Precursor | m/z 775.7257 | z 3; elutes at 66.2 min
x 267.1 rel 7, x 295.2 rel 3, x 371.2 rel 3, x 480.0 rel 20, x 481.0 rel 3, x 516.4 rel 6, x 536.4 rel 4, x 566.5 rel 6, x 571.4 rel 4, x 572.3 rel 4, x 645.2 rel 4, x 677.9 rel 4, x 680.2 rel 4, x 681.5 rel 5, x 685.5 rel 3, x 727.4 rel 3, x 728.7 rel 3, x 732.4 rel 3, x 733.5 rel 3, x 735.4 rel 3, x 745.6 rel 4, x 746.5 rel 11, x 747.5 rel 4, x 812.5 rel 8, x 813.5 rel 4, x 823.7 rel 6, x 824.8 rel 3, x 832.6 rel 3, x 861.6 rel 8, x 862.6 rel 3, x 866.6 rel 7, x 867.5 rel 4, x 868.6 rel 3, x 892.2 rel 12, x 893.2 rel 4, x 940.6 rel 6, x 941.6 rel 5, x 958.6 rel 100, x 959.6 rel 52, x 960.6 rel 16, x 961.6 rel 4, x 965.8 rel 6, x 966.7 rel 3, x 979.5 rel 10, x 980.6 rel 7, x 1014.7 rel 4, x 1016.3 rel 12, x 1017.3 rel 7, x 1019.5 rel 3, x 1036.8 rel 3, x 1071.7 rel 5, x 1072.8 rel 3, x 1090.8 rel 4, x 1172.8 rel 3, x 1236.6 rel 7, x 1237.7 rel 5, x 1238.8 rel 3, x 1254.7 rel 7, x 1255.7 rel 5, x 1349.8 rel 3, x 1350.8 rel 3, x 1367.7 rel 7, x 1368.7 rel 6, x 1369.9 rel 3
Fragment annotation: 958.6 y8, 959.6 y8 iso1, 480.0 y8^2, 892.2 y15^2, 1016.3 y17^2, 746.5 y6, 979.5 b8, 861.6 y7, 267.1 a2, 866.6 b7, 1254.7 b10, 1367.7 b11, 980.6 b8 iso1, 1236.6 b10-H2O, 940.6 y8-H2O, 1368.7 b11 iso1, 823.7 y14^2, 965.8 y16^2, 516.4 y4, 1071.7 y9, 1237.7 b10-H2O iso1, 1255.7 b10 iso1, 747.5 y6 iso1, 536.4 y9^2, 867.5 b7 iso1, 862.6 y7 iso1, 1172.8 y10, 295.2 b2, 1072.8 y9 iso1
Suggested sequence: FFTFHADIC(+71.04)TLPDTEKQIK (0.90)
Molecular formula: C107H161N25O31S; Precursor neutral mass: 2324.155 Da; Residues the ladder does not order: A6-D7, T14-E15, K16-K19

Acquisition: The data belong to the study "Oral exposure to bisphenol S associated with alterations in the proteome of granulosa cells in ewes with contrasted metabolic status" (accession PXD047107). The sample is from Ovis aries. Experimental condition: strain: Ile-de-France; material: granulosa cells from preovulatory follicles; fraction: gel band 2. Enzyme used for proteolysis: trypsin. The data come from LTQ Orbitrap Velos. Expect fragment mass errors of up to 0.5 m/z.